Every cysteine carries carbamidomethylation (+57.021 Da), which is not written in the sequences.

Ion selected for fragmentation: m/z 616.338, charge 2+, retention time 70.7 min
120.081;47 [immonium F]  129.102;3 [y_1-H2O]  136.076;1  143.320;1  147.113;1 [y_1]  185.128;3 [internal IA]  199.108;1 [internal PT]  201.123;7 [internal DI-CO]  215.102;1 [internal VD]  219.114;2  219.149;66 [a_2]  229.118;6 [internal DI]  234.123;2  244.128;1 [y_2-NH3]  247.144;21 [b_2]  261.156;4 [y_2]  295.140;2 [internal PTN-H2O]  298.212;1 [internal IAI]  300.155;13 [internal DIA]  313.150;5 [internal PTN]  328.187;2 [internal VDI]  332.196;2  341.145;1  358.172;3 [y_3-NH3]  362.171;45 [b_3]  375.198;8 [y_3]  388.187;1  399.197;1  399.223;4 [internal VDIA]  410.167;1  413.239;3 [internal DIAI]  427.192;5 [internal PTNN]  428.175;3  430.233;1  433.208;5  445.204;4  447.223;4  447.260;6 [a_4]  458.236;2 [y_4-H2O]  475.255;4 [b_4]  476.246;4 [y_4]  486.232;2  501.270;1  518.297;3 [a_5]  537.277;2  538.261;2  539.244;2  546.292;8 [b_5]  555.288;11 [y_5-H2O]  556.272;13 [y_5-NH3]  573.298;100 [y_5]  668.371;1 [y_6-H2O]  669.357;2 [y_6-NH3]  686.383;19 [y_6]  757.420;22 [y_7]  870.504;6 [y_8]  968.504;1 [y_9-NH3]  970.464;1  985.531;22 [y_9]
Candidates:
1) FVDIAIPTNNK (99%)
Elemental formula: C56H90N14O17 | Theoretical neutral mass: 1230.6608 Da | Intensity explained: 92% | Bond coverage: 9 of 10 | Protein match: Small ribosomal subunit protein uS2 (RPS0, A0A0F7SN32) | Taxon: Phaffia rhodozyma | Neutral mass: 1230.661 Da

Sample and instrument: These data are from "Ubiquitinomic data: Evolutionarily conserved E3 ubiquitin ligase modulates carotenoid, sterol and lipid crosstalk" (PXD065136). Biological source: Phaffia rhodozyma. The sample: strain: CBS 6938; genotype: wild type; material: cells; time: 12 h culture; extract: K-ε-GG ubiquitin remnant peptide enrichment. The proteins were cleaved with trypsin. Tandem mass spectra were obtained on Q Exactive HF-X by means of HCD fragmentation.